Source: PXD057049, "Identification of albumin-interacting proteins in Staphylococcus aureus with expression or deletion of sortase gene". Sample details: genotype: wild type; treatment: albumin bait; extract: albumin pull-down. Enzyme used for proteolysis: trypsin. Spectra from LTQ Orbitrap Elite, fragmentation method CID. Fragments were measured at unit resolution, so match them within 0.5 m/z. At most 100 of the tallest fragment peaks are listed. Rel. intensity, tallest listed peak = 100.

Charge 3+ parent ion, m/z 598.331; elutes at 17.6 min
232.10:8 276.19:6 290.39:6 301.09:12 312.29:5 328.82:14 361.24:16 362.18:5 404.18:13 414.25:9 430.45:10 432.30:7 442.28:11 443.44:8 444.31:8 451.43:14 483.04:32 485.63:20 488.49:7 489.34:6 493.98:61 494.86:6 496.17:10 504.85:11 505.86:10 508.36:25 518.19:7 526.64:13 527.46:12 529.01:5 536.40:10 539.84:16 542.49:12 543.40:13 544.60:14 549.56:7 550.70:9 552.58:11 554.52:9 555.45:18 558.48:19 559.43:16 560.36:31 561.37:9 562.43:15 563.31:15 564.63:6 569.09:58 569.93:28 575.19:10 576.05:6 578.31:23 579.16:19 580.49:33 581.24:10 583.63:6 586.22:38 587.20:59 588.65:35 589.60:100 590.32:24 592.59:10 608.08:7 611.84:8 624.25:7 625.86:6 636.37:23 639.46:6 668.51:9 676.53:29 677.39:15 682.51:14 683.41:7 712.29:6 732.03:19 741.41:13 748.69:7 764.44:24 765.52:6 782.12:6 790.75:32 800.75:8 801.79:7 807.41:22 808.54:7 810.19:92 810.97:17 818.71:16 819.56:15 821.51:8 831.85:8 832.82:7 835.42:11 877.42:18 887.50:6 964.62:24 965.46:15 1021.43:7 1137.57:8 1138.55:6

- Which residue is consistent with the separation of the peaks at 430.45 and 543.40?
  They sit 112.95 apart, and that matches leucine or isoleucine (L/I) (residue mass 113.08).

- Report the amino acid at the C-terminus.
  Arginine, i.e. R.

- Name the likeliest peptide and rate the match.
  #1 GRVEHVESNEILVRR - secure, 99%

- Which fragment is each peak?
  430.45 (y3), 543.40 (y4), 328.82 (y5 2+), 493.98 (y8 2+), 558.48 (y9 2+), 608.08 (y10 2+), 676.53 (y11 2+), 790.75 (y13 2+), 442.28 (b4), 290.39 (b5 2+), 807.41 (b7), 404.18 (b7 2+), 504.85 (b9 2+), 1137.57 (b10), 569.09 (b10 2+), 625.86 (b11 2+), 682.51 (b12 2+), 810.19 (b14 2+), 639.46 (y5-NH3), 560.36 (b10-H2O 2+), 732.03 (b13 2+ or y12-H2O 2+), 592.59 (prec-H2O 3+), 808.54 (b7 isotope), 1138.55 (b10 isotope)

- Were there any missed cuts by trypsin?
  2, on the C-terminal side of R2 and R14.

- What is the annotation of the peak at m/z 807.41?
  m/z 807.41 represents b7, namely the first 7 residues (GRVEHVE), charge 1+.

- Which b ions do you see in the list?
  b4, b5, b7, b9, b10, b11, b12 and b14.